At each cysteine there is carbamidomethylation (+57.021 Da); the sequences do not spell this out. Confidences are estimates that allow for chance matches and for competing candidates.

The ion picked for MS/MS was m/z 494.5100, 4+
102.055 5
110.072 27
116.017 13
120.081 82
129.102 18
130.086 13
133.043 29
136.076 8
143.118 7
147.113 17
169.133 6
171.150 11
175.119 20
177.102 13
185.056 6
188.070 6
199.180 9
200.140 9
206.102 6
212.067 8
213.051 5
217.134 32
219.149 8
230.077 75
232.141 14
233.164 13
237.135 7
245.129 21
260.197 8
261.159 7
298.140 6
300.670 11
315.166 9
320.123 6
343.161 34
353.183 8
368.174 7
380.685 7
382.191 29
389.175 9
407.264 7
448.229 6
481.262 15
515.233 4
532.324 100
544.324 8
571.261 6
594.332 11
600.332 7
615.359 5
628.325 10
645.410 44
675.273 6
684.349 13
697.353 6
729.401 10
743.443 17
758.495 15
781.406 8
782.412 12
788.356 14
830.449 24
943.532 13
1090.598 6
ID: IMHVFCPFLTNAHFIK
Assignment confidence: 0.99
Could also be: none found
Mods: only the fixed ones; Formula: C94H139N23O20S2; Precursor error: +5.1 ppm; Intensity explained: 42%; From protein: EF-hand calcium-binding domain-containing protein 6 (EFCAB6, Q5THR3); Protein positions: 532-547; Protein's organism: Homo sapiens; Stretches of unproven order: I1-M2
Fragment assignments:
| m/z | ion |
|---|---|
| 147.113 | y1 |
| 260.197 | y2 |
| 407.264 | y3 |
| 544.324 | y4 |
| 615.359 | y5 |
| 729.401 | y6 |
| 830.449 | y7 |
| 943.532 | y8 |
| 1090.598 | y9 |
| 594.332 | y10++ |
| 245.129 | b2 |
| 382.191 | b3 |
| 481.262 | b4 |
| 628.325 | b5 |
| 788.356 | b6 |
| 129.102 | y1-H2O |
| 130.086 | y1-NH3 |
| 217.134 | a2 |
| 600.332 | a5 |
| 368.174 | internal MHV |
| 110.072 | imm. H |
| 120.081 | imm. F |
| 133.043 | imm. C(cam) |

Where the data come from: The analysed material came from Homo sapiens. Experimental condition: material: ejaculated spermatozoa. Peptides were generated by digestion with trypsin. Which fragmentation method? HCD.